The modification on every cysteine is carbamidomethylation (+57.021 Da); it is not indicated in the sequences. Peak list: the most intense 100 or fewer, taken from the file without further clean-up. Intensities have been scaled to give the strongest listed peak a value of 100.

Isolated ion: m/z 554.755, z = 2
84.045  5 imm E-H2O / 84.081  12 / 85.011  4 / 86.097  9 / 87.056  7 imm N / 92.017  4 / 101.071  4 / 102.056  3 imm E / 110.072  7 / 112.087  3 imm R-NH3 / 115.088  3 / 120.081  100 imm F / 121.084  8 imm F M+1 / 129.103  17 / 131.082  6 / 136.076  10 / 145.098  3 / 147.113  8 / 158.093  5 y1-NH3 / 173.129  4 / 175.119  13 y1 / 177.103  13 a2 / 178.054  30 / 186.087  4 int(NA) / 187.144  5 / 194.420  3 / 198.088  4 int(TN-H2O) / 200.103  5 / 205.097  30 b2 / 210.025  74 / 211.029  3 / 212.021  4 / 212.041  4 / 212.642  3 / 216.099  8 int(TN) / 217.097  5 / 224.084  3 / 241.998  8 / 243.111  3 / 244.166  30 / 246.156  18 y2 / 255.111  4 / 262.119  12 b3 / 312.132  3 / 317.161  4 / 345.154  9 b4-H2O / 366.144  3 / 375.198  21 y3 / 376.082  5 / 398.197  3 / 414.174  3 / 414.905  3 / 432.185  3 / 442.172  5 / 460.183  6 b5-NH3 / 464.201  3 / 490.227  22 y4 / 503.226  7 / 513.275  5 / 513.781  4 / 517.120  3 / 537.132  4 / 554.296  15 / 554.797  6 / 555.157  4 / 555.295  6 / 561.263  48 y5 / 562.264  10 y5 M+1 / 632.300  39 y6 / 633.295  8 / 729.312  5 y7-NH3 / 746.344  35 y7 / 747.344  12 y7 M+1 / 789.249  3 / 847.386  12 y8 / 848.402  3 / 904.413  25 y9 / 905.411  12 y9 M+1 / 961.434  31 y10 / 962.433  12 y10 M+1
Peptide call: FGGTNAADEAR [99%]
Modifications: none
Share of listed intensity explained: 58%
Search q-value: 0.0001
Source protein: Isoform B of Eye-specific diacylglycerol kinase (rdgA, Q09103-3)
Protein positions: 78-88
Stretches of unproven order: none

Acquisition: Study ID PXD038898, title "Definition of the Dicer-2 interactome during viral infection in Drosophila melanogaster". This sample is of Drosophila melanogaster origin. Recorded for this sample: material: whole adult flies; extract: anti-GFP immunoprecipitate. Cleavage enzyme: trypsin. The data come from Q Exactive.